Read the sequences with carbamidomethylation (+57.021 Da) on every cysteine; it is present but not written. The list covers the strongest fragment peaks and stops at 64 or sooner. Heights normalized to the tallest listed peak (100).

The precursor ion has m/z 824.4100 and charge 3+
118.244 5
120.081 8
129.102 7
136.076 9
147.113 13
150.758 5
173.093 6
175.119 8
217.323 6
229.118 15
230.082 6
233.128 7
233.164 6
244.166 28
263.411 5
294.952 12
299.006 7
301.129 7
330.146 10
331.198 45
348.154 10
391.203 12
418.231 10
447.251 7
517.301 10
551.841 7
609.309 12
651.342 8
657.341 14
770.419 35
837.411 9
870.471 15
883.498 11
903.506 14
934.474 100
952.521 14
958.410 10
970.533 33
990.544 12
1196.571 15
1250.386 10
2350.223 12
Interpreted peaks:
- imm F, 120.081
- y1-H2O, 129.102
- y1, 147.113
- a2, 233.164
- y2, 244.166
- y3, 391.203
- b5, 609.309
- y5, 651.342
- y7, 837.411
- y8-CH4SO, 870.471
- y8, 934.474
- b11, 1196.571
Call: FLSNFSAQTAEVEIPGEFLM(+15.99)PK, high
PTMs: oxidation on M20
Elemental formula: C113H171N25O35S
Calculated mass: 2470.2090 Da
Intensity explained: 39%
Cleavages seen: 8 of 21
Protein match: Transformation/transcription domain-associated protein (TRRAP, Q9Y4A5)
Location: 3467-3488
Protein's organism: Homo sapiens
Neutral mass: 2470.208 Da
Residues the ladder does not order: F1-F5, S6-E11, V12-I14, G16-E17, F18-L19

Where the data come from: Sample organism: Homo sapiens. The proteins were cleaved with trypsin. These are HCD spectra.